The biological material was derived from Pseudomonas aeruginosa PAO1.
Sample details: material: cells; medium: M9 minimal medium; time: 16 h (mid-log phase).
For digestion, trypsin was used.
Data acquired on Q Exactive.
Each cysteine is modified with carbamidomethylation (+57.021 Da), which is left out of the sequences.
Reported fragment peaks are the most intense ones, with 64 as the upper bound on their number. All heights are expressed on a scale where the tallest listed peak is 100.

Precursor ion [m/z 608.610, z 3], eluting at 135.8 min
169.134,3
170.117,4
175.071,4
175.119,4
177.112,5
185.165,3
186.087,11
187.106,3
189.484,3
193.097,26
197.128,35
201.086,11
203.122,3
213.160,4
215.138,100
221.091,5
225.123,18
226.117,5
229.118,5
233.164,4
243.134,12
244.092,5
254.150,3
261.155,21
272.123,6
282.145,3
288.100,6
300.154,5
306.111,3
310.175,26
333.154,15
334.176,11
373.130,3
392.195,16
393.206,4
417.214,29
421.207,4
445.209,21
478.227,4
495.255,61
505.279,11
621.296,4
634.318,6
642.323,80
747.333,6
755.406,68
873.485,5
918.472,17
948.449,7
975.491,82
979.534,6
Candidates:
  SSMVEAAAEANEELMNK, probability 90%
Mods: none
Elemental formula: C73H122N20O30S2
Explained intensity: 10%
Bond coverage: 8 of 16
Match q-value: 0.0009
From protein: Elongation factor G 1 (fusA, Q9HWD2)
Organism: Pseudomonas aeruginosa
Residues the ladder does not order: V4-A8, A10-E12, N16-K17
Peak annotations: b2 175.07 | y2 261.16 | b3-H2O 288.10 | b3 306.11 | y3 392.20 | y4 505.28 | y5 634.32 | b8 747.33 | y8 948.45